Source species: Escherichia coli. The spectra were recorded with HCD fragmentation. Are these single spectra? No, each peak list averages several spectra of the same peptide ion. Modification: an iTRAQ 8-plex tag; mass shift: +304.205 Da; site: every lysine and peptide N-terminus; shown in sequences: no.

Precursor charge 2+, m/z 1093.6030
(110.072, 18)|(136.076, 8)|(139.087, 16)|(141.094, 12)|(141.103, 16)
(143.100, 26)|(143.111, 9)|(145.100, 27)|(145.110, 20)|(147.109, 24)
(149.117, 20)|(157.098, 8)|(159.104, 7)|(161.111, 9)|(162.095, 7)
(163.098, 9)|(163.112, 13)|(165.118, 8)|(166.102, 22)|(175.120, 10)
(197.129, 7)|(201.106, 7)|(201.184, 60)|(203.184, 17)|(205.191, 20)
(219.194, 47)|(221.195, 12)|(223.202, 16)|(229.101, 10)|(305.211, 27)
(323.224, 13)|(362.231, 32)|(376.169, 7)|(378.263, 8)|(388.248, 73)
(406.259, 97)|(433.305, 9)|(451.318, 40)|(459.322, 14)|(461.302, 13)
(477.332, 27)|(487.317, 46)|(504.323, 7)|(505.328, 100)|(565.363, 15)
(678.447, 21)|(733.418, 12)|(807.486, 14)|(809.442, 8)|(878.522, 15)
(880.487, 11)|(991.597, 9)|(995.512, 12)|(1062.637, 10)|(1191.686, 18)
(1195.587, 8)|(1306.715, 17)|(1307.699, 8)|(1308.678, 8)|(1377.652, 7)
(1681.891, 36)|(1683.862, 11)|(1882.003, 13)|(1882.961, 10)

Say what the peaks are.
451.318 -> y1, 565.363 -> y2, 678.447 -> y3, 807.486 -> y4, 878.522 -> y5, 991.597 -> y6, 1062.637 -> y7, 1191.686 -> y8, 1306.715 -> y9, 1681.891 -> y12, 406.259 -> b1, 505.328 -> b2, 733.418 -> b4, 880.487 -> b5, 995.512 -> b6, 1195.587 -> b8, 1308.678 -> b9, 433.305 -> y1-H2O, 487.317 -> b2-H2O, 378.263 -> a1, 477.332 -> a2, 197.129 -> internal-VP, 201.106 -> internal-PM-CO, 229.101 -> internal-PM, 376.169 -> internal-PMF, 305.211 -> intact tag, 1307.699 -> y9 iso1

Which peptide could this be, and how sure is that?
1) TVPMFN(+0.98)EALAELNK | 99%

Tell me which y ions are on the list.
y1, y2, y3, y4, y5, y6, y7, y8, y9 and y12.

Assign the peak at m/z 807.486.
m/z 807.486, ion y4, the last 4 residues (ELNK), charge 1+.

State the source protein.
Small ribosomal subunit protein uS2 (rpsB, P0A7V0), residues 46 to 59.

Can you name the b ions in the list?
b1, b2, b4, b5, b6, b8 and b9.